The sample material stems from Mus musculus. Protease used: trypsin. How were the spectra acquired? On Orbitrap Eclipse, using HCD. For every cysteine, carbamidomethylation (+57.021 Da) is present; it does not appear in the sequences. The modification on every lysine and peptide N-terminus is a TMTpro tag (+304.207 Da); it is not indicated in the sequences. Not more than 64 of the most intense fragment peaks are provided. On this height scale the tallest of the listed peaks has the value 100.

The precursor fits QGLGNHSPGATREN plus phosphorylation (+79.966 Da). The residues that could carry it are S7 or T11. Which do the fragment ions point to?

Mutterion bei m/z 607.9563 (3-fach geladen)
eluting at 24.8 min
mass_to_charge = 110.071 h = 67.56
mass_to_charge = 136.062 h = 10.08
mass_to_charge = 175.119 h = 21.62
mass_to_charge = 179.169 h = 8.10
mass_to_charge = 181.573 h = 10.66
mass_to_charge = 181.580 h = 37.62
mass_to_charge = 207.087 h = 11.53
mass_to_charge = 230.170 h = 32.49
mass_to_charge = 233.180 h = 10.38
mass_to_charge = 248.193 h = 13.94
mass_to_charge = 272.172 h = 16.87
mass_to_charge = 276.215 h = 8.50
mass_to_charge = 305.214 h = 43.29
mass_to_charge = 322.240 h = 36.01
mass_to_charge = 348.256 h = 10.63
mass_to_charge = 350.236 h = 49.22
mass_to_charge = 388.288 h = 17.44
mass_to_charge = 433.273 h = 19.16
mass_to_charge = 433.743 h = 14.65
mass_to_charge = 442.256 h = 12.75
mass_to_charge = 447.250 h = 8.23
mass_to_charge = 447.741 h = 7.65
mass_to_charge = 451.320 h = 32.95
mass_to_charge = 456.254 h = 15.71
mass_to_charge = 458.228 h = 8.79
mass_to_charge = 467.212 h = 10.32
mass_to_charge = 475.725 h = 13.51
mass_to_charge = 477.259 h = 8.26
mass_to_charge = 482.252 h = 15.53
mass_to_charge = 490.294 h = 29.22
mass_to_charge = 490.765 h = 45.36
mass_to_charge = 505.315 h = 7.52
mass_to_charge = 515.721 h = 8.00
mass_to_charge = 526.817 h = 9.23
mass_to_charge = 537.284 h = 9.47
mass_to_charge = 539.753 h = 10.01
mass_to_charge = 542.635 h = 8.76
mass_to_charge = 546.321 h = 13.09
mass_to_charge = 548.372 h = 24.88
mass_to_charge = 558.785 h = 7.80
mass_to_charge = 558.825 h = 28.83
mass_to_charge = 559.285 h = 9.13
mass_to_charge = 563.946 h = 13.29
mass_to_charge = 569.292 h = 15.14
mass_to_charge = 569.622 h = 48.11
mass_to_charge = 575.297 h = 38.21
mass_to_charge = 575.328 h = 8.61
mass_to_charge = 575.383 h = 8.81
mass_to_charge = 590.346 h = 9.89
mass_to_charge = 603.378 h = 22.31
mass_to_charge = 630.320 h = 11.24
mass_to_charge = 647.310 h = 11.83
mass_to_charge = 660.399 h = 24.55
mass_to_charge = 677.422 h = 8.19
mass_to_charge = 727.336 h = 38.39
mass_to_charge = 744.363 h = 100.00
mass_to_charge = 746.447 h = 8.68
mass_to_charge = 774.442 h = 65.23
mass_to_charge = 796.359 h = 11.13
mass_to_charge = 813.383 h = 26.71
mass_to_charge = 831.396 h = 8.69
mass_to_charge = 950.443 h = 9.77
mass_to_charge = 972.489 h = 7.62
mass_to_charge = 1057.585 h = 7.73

Fits S7, not T11: b7 2+ at 539.753, y6 at 647.310 and y7 at 744.363. S7 carries the modification: QGLGNHS[Phospho]PGATREN.

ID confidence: 99%
Ion assignments:
647.310: y6
744.363: y7
433.273: b1
490.294: b2
603.378: b3
660.399: b4
774.442: b5
456.254: b6 2+
539.753: b7 2+
727.336: y7-NH3
813.383: y8-H3PO4
950.443: y9-H3PO4
475.725: y9-H3PO4 2+
447.250: b6-H2O 2+
447.741: b6-NH3 2+
490.765: b7-H3PO4 2+
575.383: a3
746.447: a5
575.297: p-H3PO4 3+
110.071: imm. H
305.214: intact tag